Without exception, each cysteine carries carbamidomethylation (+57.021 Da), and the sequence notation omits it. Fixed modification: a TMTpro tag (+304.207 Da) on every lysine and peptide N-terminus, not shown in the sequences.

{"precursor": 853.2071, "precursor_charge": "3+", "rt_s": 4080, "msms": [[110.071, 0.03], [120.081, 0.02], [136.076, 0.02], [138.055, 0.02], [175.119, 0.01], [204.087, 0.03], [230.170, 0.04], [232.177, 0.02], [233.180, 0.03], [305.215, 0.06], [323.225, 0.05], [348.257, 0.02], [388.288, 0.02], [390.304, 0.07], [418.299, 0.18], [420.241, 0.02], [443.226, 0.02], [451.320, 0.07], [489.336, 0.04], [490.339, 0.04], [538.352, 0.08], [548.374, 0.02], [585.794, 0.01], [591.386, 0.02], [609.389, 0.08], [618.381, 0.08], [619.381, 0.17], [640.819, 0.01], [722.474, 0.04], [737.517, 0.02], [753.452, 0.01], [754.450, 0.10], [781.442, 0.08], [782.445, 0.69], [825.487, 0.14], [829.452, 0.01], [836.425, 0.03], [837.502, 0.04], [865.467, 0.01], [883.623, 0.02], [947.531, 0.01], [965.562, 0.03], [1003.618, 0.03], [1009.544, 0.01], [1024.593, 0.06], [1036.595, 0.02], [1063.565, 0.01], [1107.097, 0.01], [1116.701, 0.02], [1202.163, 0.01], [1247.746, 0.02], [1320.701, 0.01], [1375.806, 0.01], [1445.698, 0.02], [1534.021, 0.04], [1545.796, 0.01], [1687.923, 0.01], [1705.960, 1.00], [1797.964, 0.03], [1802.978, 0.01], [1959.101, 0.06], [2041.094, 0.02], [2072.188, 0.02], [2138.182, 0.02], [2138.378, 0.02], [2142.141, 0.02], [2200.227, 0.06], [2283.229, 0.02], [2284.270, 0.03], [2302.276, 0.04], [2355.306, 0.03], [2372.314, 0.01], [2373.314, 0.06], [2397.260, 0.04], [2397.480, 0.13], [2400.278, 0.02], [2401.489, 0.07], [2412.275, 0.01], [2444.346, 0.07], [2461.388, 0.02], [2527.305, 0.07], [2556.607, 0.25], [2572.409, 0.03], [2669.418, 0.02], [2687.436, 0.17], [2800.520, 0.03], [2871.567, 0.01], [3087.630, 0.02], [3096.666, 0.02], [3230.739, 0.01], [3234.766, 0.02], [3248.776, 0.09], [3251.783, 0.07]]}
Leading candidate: DGKDPLVLLDKK
Confidence in the match: 0.90
Mods: only the fixed ones
Chemical formula: C92[13C]28H205N19[15N]8O31
Monoisotopic mass: 2556.5997 Da
Precursor error: -0.1 ppm
Share of listed intensity explained: 5%
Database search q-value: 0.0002
Species: Rattus norvegicus
Observed mass: 2556.599 Da
Identified fragments:
451.320 y1
883.623 y2
1534.021 y8
2138.378 y11
420.241 b1
1024.593 b4
305.215 tag ion

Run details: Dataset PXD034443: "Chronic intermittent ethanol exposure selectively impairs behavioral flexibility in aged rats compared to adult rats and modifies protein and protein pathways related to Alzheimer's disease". The biological source of the sample is Rattus norvegicus. Sample conditions: material: hippocampus; time: aged (70 weeks old at start); tmt mix: ethanol gavage and water gavage rats; fraction: 11. Protease used: trypsin. Analysis was carried out on Q Exactive HF.